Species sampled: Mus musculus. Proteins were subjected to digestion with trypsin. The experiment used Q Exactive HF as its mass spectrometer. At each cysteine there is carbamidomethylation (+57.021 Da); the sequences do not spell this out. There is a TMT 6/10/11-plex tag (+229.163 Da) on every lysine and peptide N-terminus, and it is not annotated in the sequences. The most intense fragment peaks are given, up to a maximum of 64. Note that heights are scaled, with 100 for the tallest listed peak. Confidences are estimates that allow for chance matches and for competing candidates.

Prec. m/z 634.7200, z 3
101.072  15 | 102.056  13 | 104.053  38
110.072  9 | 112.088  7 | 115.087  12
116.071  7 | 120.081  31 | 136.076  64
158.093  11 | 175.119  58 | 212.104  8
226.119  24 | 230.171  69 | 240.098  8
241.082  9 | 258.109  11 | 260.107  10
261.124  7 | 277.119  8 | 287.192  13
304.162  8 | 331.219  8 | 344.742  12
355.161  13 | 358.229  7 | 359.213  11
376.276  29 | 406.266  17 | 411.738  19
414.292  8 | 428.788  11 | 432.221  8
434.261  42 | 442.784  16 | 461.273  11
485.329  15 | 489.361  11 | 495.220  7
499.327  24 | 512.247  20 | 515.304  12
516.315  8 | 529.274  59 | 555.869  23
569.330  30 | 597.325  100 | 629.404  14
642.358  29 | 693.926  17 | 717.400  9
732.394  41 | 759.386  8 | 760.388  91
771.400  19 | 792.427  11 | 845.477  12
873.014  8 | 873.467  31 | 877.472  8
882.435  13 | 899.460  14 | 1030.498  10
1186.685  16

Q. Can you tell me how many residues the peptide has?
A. It has 12 residues.

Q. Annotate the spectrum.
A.
175.119  y1 +R
304.162  y2 +E
516.315  y4 +VL
792.427  y6 +FE
1186.685  y10
359.213  b1 +E
442.784  b4^2 +KPA
499.327  b5^2 +L
555.869  b6^2 +I
629.404  b7^2 +F
693.926  b8^2 +E
158.093  y1-17
331.219  a1
102.056  Imm-E
112.088  Imm-R-17
120.081  Imm-F
230.171  tag ion

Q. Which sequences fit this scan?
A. EKPALIFEVLER, 99%
Likely interfering peptide: GFYYLMQELPQER/3 at m/z 634.99, with y3 432.221, b2 434.261, y4 529.274, b3 597.325, y5 642.358, b4 760.388, y6 771.400, b5 873.467, y7 899.460, y8 1030.498